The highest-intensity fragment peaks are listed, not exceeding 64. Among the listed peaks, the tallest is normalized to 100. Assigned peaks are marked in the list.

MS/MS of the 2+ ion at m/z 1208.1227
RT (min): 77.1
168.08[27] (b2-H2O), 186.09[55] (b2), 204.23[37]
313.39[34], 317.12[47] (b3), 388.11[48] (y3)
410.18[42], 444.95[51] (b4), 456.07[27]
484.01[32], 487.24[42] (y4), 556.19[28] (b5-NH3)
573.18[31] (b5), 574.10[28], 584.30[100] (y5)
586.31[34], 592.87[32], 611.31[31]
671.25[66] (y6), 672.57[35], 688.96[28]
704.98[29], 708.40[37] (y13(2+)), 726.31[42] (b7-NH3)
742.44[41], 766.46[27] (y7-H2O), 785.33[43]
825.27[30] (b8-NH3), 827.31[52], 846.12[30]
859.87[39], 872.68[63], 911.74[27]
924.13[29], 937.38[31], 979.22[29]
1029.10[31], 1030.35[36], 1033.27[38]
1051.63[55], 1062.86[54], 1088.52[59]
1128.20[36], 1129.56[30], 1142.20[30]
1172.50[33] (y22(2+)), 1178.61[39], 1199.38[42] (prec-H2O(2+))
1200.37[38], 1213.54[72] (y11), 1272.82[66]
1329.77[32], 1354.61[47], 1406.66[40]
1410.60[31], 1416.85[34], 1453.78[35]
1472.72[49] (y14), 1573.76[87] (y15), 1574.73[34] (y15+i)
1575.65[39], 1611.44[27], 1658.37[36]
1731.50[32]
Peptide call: ANMQQLGVTGAMAQTELSPVQIK - 99%
Neutral mass: 2414.231 Da

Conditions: This one is from Xenopus laevis. The sample: material: egg extract; extract: biotinylated H3.3 N-terminal tail peptide pull-down, streptavidin beads. The protease here was trypsin. Recorded with HCD fragmentation (instrument: Orbitrap Fusion). Low-resolution MS/MS; allow 0.5 m/z on fragment masses.